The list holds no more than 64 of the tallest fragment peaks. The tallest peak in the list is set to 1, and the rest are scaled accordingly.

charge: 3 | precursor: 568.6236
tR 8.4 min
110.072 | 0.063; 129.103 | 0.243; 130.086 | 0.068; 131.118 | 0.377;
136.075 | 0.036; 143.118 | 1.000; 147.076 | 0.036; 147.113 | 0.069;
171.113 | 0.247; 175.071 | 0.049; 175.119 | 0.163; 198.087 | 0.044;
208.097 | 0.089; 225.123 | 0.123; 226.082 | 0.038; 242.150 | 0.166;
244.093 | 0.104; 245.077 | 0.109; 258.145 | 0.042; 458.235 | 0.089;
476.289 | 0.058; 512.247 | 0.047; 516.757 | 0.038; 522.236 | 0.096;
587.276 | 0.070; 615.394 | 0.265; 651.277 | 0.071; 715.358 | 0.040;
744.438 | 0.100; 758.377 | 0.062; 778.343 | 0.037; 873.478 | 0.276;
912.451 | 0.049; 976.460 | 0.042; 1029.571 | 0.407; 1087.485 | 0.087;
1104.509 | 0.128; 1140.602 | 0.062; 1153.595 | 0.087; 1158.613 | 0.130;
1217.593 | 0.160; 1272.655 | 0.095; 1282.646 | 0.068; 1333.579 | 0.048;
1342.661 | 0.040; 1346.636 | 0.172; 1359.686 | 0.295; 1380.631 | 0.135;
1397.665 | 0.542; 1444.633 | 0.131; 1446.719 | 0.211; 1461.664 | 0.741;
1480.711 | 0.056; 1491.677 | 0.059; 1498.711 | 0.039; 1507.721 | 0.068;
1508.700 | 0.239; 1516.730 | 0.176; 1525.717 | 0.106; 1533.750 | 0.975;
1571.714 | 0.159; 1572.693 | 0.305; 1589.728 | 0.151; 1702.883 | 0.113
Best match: GISSSNEGVEEPSKKR
How sure: 99%
Mods: none
Chemical formula: C69H118N22O28
Monoisotopic mass: 1702.8486 Da
Precursor mass error: +0.2 ppm
Protein: CDKN2A-interacting protein (CDKN2AIP, Q9NXV6)
Position in protein: 129-144
Observed mass: 1702.849 Da
Order taken from the database: G1-I2, G8-V9, P12-K15
Labelled peaks: a2 = 143.12, internal SS-CO = 147.08, b2 = 171.11, internal SS = 175.07, y1 = 175.12, internal NE-H2O = 226.08, internal NE = 244.09, b3 = 258.15, y5 = 615.39, y6 = 744.44, y14-H2O^2 = 758.38, y7 = 873.48, y9 = 1029.57, y10-H2O = 1140.60, y10 = 1158.61, y11 = 1272.66, y12-NH3 = 1342.66, y12 = 1359.69, y13 = 1446.72, y14-NH3 = 1516.73, y14 = 1533.75

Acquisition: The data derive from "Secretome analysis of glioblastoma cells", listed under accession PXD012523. Sample organism: Homo sapiens. The study asks which proteins glioblastoma cells secrete under hypoxia in a PERK-dependent way. Conditioned serum-free media from LN308 cells were collected after 72 h under hypoxia or normoxia, with or without the PERK inhibitor GSK2606414, and analysed by label-free shotgun proteomics. Experimental condition: strain: LN308 glioblastoma cell line; material: conditioned medium (secretome); medium: serum-free DMEM; extract: ethanol-precipitated proteins, tryptic digest. Enzyme: trypsin. Data were collected on Q Exactive.